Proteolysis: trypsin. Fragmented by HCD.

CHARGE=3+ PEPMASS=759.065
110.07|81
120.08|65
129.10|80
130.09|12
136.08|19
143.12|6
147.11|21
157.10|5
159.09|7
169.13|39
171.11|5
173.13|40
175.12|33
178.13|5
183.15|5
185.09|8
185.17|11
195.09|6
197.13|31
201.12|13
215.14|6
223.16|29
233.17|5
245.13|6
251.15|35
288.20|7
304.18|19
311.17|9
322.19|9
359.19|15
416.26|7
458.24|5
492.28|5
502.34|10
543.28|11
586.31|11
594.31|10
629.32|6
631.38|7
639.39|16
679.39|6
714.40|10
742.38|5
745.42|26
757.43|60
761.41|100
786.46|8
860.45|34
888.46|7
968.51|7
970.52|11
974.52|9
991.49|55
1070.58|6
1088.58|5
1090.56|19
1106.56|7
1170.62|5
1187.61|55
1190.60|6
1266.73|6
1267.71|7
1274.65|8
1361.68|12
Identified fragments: 175.12: y1; 288.20: y2; 502.34: y4; 631.38: y5; 745.42: y6; 860.45: y7; 991.49: y8; 1090.56: y9; 1187.61: y10; 594.31: y10^2; 1274.65: y11; 1361.68: y12; 201.12: b2; 639.39: b6; 786.46: b7; 1088.58: b10; 492.28: b9-H2O^2; 1070.58: b10-H2O; 173.13: a2; 311.17: internal PVN; 458.24: internal PVNF; 120.08: F immonium
Ranked matches:
1) SIKPVNFQSSPVMDNETILR (confidence 99%)
Modified residues: none | Matched intensity: 38% | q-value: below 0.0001